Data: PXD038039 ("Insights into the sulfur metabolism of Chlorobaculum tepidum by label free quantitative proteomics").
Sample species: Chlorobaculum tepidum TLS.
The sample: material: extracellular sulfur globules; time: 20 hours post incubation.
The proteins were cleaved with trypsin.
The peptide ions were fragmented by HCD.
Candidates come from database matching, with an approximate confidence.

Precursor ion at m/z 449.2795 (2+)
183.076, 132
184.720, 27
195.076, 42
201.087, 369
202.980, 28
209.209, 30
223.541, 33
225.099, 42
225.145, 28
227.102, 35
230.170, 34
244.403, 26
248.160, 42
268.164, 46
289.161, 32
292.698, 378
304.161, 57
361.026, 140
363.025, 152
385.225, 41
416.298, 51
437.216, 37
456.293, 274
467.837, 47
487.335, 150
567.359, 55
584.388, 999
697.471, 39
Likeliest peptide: EAIPAIRK
Certainty: almost certain
Precursor error: +0.1 ppm
Matched intensity: 65%
Backbone bonds with an ion: 4 of 7
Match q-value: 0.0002
Protein match: L,D-TPase catalytic domain-containing protein (CT1862, Q8KBC7)
Residues: 392-399
Observed mass: 896.544 Da
Order taken from the database: E1-A2, I6-K8
Fragment matches: 183.076 [b2-H2O] | 201.087 [b2] | 292.698 [y5++] | 416.298 [y3] | 487.335 [y4] | 567.359 [y5-NH3] | 584.388 [y5] | 697.471 [y6]